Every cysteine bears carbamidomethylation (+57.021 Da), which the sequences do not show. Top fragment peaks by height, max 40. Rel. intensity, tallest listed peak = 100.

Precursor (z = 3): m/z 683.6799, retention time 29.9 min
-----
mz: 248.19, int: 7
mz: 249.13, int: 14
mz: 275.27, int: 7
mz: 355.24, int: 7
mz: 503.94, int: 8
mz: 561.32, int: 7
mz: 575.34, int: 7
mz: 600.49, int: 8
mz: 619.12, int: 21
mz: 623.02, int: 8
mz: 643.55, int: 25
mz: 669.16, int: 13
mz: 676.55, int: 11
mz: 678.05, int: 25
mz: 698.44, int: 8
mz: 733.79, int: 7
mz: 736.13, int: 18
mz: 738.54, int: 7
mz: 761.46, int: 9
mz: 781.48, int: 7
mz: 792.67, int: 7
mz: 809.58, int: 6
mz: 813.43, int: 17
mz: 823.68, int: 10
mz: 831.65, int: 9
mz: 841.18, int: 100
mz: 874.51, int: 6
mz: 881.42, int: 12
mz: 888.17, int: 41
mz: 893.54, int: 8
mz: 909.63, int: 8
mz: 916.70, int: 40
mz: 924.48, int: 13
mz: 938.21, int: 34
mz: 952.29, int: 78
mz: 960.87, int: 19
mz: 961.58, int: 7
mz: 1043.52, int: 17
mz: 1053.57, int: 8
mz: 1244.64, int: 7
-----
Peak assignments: y3+ +GAK at 275.27 | y8+ at 893.54 | y9++ +I at 503.94 | y11++ +TE at 619.12 | y12++ +D at 676.55 | y13++ +D at 733.79 | b6+ at 698.44 | b7+ +D at 813.43 | b9+ +TE at 1043.52 | b12++ +IYR at 738.54 | b14++ +AV at 823.68 | b15++ +E at 888.17 | b16++ +G at 916.70 | b17++ +A at 952.29 | precursor-H2O+++ at 678.05
Best candidate: TLRPDDDTEIYRAVEGAK, very high
Matched intensity: 45% | Bonds covered: 10 of 17 | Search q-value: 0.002 | Stretches of unproven order: T1-D5, T8-E9, Y11-R12, A13-V14

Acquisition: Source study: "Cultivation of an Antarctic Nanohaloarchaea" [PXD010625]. Conditions of this sample: run type: fraction series; organism: Candidatus Nanohaloarchaeum antarcticus with Halorubrum lacusprofundi (enrichment co-culture); material: cells (whole cell protein extract); extract: SDS-PAGE gel slice, in-gel trypsin digest; fraction: gel slice 52-95 kDa. Proteolysis was carried out with trypsin. Data were collected on Orbitrap Fusion Lumos. Fragments were measured at unit resolution, so match them within 0.5 m/z.